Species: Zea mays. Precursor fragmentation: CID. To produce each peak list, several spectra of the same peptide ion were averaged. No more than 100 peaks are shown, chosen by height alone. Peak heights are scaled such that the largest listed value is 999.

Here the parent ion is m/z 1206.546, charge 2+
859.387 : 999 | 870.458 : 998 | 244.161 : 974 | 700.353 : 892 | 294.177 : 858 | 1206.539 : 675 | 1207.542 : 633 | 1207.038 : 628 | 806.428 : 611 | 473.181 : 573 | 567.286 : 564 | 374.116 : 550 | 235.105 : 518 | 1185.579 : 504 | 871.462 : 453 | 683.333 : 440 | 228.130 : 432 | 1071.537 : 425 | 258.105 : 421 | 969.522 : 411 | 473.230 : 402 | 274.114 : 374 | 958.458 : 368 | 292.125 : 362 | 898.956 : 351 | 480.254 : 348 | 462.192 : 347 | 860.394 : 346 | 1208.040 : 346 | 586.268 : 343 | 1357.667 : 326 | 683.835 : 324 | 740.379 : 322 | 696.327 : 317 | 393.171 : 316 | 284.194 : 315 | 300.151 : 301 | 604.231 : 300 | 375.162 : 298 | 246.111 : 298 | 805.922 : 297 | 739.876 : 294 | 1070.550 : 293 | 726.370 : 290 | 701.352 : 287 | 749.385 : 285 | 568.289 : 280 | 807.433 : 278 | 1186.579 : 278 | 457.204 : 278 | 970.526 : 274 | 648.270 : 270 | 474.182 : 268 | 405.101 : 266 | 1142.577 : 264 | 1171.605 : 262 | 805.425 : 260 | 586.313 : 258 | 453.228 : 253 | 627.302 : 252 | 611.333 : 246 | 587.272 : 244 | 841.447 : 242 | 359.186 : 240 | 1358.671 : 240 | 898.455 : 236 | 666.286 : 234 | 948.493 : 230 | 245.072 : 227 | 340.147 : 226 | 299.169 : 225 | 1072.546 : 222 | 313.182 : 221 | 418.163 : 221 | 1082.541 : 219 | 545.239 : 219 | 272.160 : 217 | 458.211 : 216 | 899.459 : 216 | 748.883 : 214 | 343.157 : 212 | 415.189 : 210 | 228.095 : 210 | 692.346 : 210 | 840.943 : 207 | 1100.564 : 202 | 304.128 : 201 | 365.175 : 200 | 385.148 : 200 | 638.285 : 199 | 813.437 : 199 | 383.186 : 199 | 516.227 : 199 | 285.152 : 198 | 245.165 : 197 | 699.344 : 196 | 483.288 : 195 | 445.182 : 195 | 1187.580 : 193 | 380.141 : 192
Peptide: YAGTSWC[Carbamidomethyl]DESLALVYESWFK (0.99)
PTMs: carbamidomethylation on C7; Molecular formula: C112H154N24O34S; Explained intensity: 35%
Peak assignments:
mz,ion
235.11,b2
272.16,int. SLA
274.11,b3-H2O
284.19,int. ALV
292.13,b3
294.18,y2
365.18,a4
375.16,b4-H2O
380.14,int. YES
393.17,b4
405.10,int. C[Carbamidomethyl]DE
445.18,int. DESL
462.19,b5-H2O
480.25,y3
567.29,y4
568.29,y4+i
638.29,a6
648.27,b6-H2O
666.29,b6
696.33,y5
859.39,y6
860.39,y6+i
958.46,y7
1071.54,y8
1072.55,y8+i
1142.58,y9
1206.54,precursor²⁺
1207.04,precursor²⁺+i
1207.54,precursor²⁺+2i
1208.04,precursor²⁺+3i